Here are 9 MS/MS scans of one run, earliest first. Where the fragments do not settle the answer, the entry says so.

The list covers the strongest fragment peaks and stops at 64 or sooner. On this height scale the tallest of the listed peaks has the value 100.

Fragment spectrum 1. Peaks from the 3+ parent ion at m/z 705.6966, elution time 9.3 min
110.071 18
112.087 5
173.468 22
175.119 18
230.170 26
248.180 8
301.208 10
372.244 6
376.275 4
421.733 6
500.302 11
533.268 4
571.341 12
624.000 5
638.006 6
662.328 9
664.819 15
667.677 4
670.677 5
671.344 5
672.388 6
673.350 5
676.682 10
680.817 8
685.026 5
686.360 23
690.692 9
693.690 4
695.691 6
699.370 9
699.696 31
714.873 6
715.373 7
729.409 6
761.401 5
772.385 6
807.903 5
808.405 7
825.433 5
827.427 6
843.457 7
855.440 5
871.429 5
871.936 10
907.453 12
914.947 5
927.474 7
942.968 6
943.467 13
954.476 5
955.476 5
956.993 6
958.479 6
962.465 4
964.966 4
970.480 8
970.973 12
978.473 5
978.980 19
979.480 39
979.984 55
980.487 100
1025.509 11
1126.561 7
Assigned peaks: 112.087 Imm-R-NH3 | 175.119 y1 | 230.170 tag ion | 301.208 b1 | 372.244 b2 | 421.733 y7^2 | 500.302 b3 | 571.341 b4 | 672.388 b5 | 686.360 y6 | 699.370 precursor-H2O^3 | 699.696 precursor-NH3^3 | 714.873 b12^2 | 715.373 b12^2 M+1 | 729.409 b6 | 772.385 y14^2 | 807.903 y15^2 | 808.405 y15^2 M+1 | 825.433 b7-H2O | 827.427 b14^2 | 843.457 b7 | 871.936 y16^2 | 907.453 y17^2 | 954.476 b8-NH3 | 955.476 b8-NH3 M+1 | 970.480 b17^2 | 1025.509 y9-NH3 | 1126.561 b10-NH3
Proposed sequence: [TMT6plex]-AAQATGNQTAERPQAQSR as its M+1 isotope
Confidence: good
Close rivals: -

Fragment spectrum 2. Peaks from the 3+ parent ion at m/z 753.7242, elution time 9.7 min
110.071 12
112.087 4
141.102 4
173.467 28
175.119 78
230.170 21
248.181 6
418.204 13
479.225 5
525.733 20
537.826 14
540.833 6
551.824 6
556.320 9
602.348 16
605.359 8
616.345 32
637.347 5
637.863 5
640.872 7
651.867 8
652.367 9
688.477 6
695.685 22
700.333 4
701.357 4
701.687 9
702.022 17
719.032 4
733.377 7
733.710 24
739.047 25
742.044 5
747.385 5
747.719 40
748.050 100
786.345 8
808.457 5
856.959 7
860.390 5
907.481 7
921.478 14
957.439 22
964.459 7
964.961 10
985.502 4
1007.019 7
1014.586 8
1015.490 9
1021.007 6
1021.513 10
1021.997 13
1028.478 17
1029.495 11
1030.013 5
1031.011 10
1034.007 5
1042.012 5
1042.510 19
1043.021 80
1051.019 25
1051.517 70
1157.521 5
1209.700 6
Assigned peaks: 110.071 Imm-H | 112.087 Imm-R-NH3 | 175.119 y1 | 230.170 tag ion | 418.204 y3 | 479.225 y8^2 | 540.833 b6^2 | 616.345 b7^2 | 651.867 b8^2 | 652.367 b8^2 M+1 | 688.477 b2 | 747.719 precursor-H2O^3 | 748.050 precursor-NH3^3 | 786.345 y14^2 | 856.959 b12^2 | 860.390 y7 | 921.478 b13^2 | 957.439 y8 | 985.502 b14^2 | 1028.478 y9 | 1034.007 b15-H2O^2 | 1043.021 b15^2
Proposed sequence: [TMT6plex]-TK[TMT6plex]PTGHEAPAQNEQDR and a sodium ion in place of a proton (+21.982 Da), position not fixed by the fragments
Confidence: good
Close rivals: -

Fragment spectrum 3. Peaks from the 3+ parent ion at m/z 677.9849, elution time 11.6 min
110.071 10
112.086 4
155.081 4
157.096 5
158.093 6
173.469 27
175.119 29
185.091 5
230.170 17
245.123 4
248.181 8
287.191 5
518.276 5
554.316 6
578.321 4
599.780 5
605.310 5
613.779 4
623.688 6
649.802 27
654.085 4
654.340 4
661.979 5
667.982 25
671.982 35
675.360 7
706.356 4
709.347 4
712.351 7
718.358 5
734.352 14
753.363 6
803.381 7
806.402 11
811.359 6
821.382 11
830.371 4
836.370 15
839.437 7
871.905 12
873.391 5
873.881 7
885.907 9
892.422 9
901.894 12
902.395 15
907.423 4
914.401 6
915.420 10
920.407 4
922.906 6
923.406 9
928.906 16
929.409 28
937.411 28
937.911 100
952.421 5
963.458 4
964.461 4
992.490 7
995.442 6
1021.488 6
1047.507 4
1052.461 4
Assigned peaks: no ion series assigned
Proposed sequence: unassigned

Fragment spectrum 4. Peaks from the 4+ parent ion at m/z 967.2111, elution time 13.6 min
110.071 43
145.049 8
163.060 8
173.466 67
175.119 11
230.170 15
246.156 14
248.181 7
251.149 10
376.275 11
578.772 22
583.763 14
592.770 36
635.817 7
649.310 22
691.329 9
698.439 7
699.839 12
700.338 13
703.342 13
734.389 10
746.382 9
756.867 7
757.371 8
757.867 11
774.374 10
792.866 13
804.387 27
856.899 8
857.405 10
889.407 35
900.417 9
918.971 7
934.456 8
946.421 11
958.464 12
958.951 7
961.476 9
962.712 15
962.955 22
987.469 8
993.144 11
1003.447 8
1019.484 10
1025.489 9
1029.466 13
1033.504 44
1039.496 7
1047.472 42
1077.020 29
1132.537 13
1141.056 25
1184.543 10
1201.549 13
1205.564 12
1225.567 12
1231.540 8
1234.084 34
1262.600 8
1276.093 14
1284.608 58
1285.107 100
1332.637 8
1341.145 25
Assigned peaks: 110.071 Imm-H | 175.119 y1 | 230.170 tag ion | 246.156 y2 | 251.149 int HL | 583.763 b9-H2O^2 | 592.770 b9^2 | 649.310 b10^2 | 691.329 b11-NH3^2 | 699.839 b11^2 | 700.338 b11^2 M+1 | 703.342 b4 | 746.382 a5 | 774.374 b5 | 792.866 b13^2 | 804.387 y8 | 856.899 b14^2 | 857.405 b14^2 M+1 | 889.407 b6 | 900.417 b15^2 | 946.421 b7 | 962.712 precursor-NH3^4 | 962.955 precursor-NH3^4 M+1 | 1019.484 a8 | 1029.466 b8-H2O | 1033.504 y19^2 | 1047.472 b8 | 1077.020 y20^2 | 1132.537 y21-NH3^2 | 1141.056 y21^2 | 1184.543 b9 | 1201.549 y12 | 1205.564 y22^2 | 1225.567 y23-NH3^2 | 1234.084 y23^2 | 1276.093 y24-NH3^2 | 1284.608 y24^2 | 1285.107 y24^2 M+1 | 1332.637 b22^2 | 1341.145 y25^2
Proposed sequence: [TMT6plex]-AC[Carbamidomethyl]NQAN[Deamidated]GTHLTGEQSPQQVQQRPNADASSPSEAR as its M+1 isotope
Confidence: good
Close rivals: -

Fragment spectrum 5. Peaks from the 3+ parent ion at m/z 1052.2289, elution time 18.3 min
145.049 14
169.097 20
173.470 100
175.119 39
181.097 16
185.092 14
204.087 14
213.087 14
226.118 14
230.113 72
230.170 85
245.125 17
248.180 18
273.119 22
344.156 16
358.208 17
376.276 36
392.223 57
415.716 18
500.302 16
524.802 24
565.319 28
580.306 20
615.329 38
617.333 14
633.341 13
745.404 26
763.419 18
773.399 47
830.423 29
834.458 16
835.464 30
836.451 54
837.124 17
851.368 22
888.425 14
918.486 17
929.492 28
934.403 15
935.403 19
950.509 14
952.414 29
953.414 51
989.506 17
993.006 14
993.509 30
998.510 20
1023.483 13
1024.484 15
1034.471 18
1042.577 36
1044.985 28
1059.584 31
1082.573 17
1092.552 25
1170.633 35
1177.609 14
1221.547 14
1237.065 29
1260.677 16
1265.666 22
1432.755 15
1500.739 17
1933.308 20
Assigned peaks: 175.119 y1 | 230.170 tag ion | 524.802 y7^2 | 830.423 b5 | 836.451 y14^2 | 929.492 b6 | 993.006 y17^2 | 993.509 y17^2 M+1 | 1042.577 b7 | 1170.633 b8 | 1260.677 y9 | 1432.755 y11
Proposed sequence: [TMT6plex]-TENQQVLQPSEPAAATPDK[TMT6plex]TGEQTR
Confidence: good
Close rivals: -

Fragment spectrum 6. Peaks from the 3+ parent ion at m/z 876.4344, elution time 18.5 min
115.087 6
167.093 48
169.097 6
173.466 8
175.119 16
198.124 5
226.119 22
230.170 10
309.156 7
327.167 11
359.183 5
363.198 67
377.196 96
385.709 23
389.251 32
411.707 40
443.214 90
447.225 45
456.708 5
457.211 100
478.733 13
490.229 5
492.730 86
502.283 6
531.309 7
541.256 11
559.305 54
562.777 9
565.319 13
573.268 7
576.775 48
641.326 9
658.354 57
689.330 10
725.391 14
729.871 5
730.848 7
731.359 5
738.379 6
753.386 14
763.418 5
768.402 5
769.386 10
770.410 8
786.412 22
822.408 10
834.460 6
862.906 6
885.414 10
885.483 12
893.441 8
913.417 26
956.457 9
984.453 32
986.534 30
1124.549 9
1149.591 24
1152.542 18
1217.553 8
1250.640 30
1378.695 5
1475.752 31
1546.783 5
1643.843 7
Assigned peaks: 169.097 int AP | 175.119 y1 | 198.124 int PQ-CO | 226.119 int PQ | 230.170 tag ion | 309.156 int PQT-H2O | 327.167 int PQT | 377.196 b6^2 | 389.251 y3 | 457.211 b7^2 | 490.229 int PQTY | 492.730 b8^2 | 502.283 b4 | 531.309 a5 | 541.256 b9^2 | 559.305 b5 | 576.775 b10^2 | 641.326 y6-NH3 | 658.354 y6 | 689.330 b12^2 | 725.391 a6 | 729.871 y13-NH3^2 | 730.848 b13-H2O^2 | 738.379 y13^2 | 753.386 b6 | 768.402 y7-H2O | 769.386 y7-NH3 | 786.412 y7 | 862.906 b15-H2O^2 | 885.483 y8 | 913.417 b7 | 956.457 a8 | 984.453 b8 | 986.534 y9 | 1124.549 a10 | 1149.591 y10 | 1152.542 b10 | 1250.640 y11 | 1378.695 y12 | 1475.752 y13 | 1546.783 y14 | 1643.843 y15
Proposed sequence: [TMT6plex]-SAGGGH[Carbamidomethyl]C[Carbamidomethyl]APAPQTYTVQPGDTLR
Confidence: fair
Close rivals: -

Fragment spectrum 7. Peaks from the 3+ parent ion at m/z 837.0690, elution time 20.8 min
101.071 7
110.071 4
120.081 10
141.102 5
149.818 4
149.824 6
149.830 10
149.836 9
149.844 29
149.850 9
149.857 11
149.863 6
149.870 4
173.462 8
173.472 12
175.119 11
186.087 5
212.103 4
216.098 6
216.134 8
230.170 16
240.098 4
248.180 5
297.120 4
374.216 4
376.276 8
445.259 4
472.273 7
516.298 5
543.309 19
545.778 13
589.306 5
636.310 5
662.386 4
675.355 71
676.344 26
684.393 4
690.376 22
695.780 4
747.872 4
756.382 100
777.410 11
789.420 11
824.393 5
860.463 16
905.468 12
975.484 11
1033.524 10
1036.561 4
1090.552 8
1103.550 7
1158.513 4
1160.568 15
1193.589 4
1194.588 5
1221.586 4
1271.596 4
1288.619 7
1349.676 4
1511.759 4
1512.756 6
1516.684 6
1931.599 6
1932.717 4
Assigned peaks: 101.071 Imm-Q | 120.081 Imm-F | 175.119 y1 | 230.170 tag ion | 374.216 y3 | 472.273 b2 | 543.309 b3 | 589.306 y5 | 636.310 y12-NH3^2 | 662.386 a4 | 676.344 y6 | 690.376 b4 | 777.410 b5 | 789.420 y7 | 860.463 y8 | 905.468 b6 | 975.484 y9 | 1033.524 b7 | 1090.552 b8 | 1103.550 y10 | 1160.568 y11 | 1193.589 a9 | 1194.588 a9 M+1 | 1221.586 b9 | 1271.596 y12-NH3 | 1288.619 y12
Proposed sequence: [TMT6plex]-NQAFSQQGMQGQDALSSQAQR
Confidence: firm
Close rivals: -

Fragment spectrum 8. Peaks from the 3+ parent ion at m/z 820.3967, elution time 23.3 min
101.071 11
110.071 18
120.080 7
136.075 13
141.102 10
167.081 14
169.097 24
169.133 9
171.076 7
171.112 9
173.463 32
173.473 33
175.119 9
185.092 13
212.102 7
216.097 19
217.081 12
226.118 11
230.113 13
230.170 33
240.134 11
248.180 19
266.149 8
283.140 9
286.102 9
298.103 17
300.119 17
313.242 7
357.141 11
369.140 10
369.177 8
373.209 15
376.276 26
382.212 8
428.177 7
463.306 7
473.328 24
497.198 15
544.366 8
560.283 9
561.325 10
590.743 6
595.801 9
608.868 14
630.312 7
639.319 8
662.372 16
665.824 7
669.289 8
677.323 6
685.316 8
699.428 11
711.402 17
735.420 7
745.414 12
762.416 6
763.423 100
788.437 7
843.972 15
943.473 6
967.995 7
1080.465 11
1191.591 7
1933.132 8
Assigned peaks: 101.071 Imm-Q | 216.097 y2-H2O | 217.081 y2-NH3 | 230.170 tag ion | 561.325 b3 | 662.372 b4 | 699.428 b5-CH4SO | 745.414 b5-H2O | 763.423 b5
Proposed sequence: [TMT6plex]-LAM[Oxidation]TTPSN[Deamidated]GASAVVSTSDSTTQS
Confidence: tentative
Close rivals: -

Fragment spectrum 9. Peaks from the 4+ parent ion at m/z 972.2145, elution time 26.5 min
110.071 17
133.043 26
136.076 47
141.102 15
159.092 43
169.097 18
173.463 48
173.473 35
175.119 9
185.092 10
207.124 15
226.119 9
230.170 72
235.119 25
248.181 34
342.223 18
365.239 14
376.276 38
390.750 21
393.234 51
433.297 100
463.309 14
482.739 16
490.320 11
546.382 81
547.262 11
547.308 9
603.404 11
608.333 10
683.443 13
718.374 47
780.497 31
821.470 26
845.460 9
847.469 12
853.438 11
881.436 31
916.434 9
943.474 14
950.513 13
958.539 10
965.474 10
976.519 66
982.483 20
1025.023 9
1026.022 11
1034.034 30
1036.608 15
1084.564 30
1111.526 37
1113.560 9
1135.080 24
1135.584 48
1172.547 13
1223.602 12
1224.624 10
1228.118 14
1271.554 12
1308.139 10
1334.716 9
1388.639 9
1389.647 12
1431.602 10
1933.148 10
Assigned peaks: 110.071 Imm-H | 133.043 Imm-C(cam) | 136.076 Imm-Y | 159.092 Imm-W | 207.124 int PH-CO | 230.170 tag ion | 235.119 int PH | 342.223 y4^2 | 365.239 a1 | 376.276 y1 | 390.750 y5^2 | 393.234 b1 | 433.297 y2 | 546.382 y3 | 547.308 b3 | 683.443 y4 | 718.374 b5 | 780.497 y5 | 853.438 a6 | 881.436 b6 | 976.519 y17^2 | 982.483 b7 | 1025.023 y18-H2O^2 | 1034.034 y18^2 | 1036.608 y8 | 1084.564 y19^2 | 1111.526 b8 | 1135.080 y20^2 | 1135.584 y20^2 M+1 | 1228.118 y21^2 | 1271.554 b9 | 1308.139 y22^2
Proposed sequence: [TMT6plex]-YPGGNYTEC[Carbamidomethyl]C[Carbamidomethyl]WTTN[Deamidated]GTGQFRPGDAANPHIGK[TMT6plex]
Confidence: firm
Close rivals: -

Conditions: Organism of origin: Thermochaetoides thermophila. Sample conditions: strain: CGMCC 3.17990; material: mycelium; medium: CCM medium; time: 3 days growth; temperature: 30, 50 and 55 °C mixed in one TMT set; fraction: 3. The protease used was trypsin. Spectra were acquired by HCD fragmentation; the instrument was Q Exactive Plus.